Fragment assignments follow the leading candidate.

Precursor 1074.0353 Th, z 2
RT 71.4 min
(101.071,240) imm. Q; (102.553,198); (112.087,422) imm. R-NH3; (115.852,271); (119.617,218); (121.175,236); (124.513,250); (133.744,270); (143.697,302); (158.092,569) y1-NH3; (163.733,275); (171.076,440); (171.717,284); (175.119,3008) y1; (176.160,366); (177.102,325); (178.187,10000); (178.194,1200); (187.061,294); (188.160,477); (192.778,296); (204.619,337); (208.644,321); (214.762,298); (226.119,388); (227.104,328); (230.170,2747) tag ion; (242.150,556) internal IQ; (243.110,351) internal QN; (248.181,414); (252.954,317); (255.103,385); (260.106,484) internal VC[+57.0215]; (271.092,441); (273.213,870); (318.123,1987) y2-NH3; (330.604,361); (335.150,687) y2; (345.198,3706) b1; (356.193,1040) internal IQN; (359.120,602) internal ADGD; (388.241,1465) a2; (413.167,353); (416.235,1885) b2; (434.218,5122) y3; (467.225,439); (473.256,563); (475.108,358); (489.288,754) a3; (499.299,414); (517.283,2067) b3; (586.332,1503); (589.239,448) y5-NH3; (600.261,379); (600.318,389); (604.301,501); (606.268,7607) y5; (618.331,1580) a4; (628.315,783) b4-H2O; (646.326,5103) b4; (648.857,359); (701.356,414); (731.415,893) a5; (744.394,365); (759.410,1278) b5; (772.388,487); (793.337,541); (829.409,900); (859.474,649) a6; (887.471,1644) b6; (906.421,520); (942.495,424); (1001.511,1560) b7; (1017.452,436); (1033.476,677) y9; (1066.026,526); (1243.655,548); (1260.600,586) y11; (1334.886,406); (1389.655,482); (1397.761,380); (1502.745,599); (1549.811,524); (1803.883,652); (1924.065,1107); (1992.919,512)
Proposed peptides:
* [+229.1629]-DATEIQNIQIADGDVC[+57.0215]R: 0.99
Mods: a TMT 6/10/11-plex tag on the N-terminus and carbamidomethylation on C16; Chemical formula: C85[13C]4H148N25[15N]O33S; Calculated monoisotopic mass: 2146.0527 Da; Precursor error: +1.5 ppm; Intensity explained: 59%; Bonds covered: 12 of 16; Protein match: Vacuolar protein sorting-associated protein 26C (VPS26C, O14972); Residues: 228-244; Precursor neutral mass: 2146.056 Da

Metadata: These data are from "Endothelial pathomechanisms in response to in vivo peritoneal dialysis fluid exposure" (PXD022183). Derived from Homo sapiens. The peptides come from proteins digested with trypsin. Run on Q Exactive, fragmented with HCD.